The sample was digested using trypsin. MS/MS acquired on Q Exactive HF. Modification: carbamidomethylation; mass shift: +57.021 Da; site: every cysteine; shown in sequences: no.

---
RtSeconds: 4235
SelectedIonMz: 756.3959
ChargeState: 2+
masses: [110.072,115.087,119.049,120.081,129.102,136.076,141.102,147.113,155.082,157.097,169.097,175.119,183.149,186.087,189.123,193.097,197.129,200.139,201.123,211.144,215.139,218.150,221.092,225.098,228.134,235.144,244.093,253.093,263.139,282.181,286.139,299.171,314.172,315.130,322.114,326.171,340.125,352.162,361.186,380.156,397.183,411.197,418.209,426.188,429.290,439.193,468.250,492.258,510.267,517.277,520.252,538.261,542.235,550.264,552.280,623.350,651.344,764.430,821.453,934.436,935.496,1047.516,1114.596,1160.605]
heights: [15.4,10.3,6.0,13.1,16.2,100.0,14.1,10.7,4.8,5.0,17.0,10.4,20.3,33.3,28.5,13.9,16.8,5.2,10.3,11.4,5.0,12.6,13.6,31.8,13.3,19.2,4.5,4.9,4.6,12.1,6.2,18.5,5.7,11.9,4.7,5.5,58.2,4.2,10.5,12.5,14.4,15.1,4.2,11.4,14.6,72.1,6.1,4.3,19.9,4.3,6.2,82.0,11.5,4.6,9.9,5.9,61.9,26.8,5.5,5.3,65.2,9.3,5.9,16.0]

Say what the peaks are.
110.072 (imm H), 136.076 (imm Y), 141.102 (internal PA-CO), 155.082 (internal GP), 169.097 (internal PA), 189.123 (y2), 193.097 (internal GY-CO), 221.092 (internal GY), 225.098 (b2), 228.134 (internal IGG), 235.144 (internal YV-CO), 253.093 (internal HD), 263.139 (internal YV), 314.172 (internal DVV), 322.114 (b3-H2O), 340.125 (b3), 352.162 (internal HDV), 411.197 (a4), 439.193 (b4), 468.250 (b10²⁺), 510.267 (a5), 520.252 (b5-H2O), 538.261 (b5), 623.350 (a6), 651.344 (b6), 764.430 (b7), 821.453 (b8), 935.496 (b10), 1160.605 (b13)

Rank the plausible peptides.
1) SHDVVIIGGGPAGYVA (almost certain, 99%)